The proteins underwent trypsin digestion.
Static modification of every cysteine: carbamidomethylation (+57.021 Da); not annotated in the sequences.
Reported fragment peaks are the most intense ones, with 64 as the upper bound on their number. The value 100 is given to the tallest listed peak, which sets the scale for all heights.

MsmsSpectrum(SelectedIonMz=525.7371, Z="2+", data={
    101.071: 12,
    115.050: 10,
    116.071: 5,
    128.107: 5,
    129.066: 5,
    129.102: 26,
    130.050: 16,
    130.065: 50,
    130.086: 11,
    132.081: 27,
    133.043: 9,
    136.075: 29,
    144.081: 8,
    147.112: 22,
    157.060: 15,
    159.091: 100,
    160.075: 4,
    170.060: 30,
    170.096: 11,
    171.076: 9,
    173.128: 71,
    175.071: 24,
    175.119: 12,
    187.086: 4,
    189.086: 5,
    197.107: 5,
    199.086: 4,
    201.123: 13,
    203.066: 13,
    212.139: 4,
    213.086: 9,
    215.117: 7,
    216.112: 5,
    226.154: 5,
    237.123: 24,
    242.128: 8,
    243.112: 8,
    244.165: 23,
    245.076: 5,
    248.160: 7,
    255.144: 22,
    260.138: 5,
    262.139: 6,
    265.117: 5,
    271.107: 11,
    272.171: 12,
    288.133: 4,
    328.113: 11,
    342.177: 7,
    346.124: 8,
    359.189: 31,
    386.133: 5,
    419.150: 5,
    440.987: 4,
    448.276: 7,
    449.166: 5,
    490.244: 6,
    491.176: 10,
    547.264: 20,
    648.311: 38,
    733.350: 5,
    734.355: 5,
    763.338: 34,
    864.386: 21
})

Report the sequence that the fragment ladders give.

Neutral mass 1049.460 Da (precursor m/z 525.7371, 2+).

Beginning at water plus a proton (19.018), read the y ions from the C-terminus:
y1 175.119: +156.101 = R
y2 272.171: +97.052 = P
y4 490.244: +218.073 = a gap consistent with A + M(+15.99), or M + S
y5 547.264: +57.020 = G
y6 648.311: +101.047 = T
y7 763.338: +115.027 = D
y8 864.386: +101.048 = T
The gap from the last y ion to the whole peptide (MH+) is 186.08, which corresponds to W

Putting the steps together: WTDTG[218.073]PR. This is not a full sequence.

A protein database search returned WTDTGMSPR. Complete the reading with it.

218.073 = MS (calculated 218.073)
Its calculated mass is 1049.460 Da, and the precursor gives 1049.460.

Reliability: 0.99
What each peak is:
m/z 159.091: Imm-W
m/z 175.119: y1
m/z 255.144: y2-NH3
m/z 260.138: a2
m/z 272.171: y2
m/z 288.133: b2
m/z 342.177: y3-NH3
m/z 490.244: y4
m/z 547.264: y5
m/z 648.311: y6
m/z 763.338: y7
m/z 864.386: y8